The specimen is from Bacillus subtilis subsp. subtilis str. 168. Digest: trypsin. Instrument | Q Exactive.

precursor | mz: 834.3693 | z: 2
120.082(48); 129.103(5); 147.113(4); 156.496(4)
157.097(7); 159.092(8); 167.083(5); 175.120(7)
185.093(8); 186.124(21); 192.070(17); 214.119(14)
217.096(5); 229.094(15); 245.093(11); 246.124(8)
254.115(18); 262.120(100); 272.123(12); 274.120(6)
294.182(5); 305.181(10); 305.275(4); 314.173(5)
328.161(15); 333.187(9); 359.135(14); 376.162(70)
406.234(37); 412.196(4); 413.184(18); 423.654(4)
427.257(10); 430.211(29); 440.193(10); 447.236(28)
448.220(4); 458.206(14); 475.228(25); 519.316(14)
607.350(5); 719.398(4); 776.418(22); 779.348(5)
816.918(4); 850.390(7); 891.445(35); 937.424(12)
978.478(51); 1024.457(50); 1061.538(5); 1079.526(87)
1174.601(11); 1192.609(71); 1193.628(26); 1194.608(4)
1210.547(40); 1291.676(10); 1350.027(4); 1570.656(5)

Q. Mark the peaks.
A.
175.120 → y1+ +R
333.187 → y3+ +SA
448.220 → y4+ +D
779.348 → y7+ +TET
850.390 → y8+ +A
937.424 → y9+ +S
1024.457 → y10+ +S
1210.547 → y11+ +W
1570.656 → y14+ +SSW
185.093 → b2+ +PS
272.123 → b3+ +S
458.206 → b4+ +W
430.211 → y4-H2O+
167.083 → b2-H2O+
254.115 → b3-H2O+
440.193 → b4-H2O+
157.097 → a2+
159.092 → imm. W

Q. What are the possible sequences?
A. PSSWWSSATETDSAR
Posterior probability: 99%

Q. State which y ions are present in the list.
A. y1, y3, y4, y7, y8, y9, y10, y11 and y14.

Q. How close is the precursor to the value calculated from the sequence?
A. Calculated m/z: 834.3684; error: +1.0 ppm.

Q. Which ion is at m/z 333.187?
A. m/z: 333.187 | Ion: y3+ | Description: the last 3 residues (SAR), charge 1+

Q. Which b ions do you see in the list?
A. b2, b3 and b4.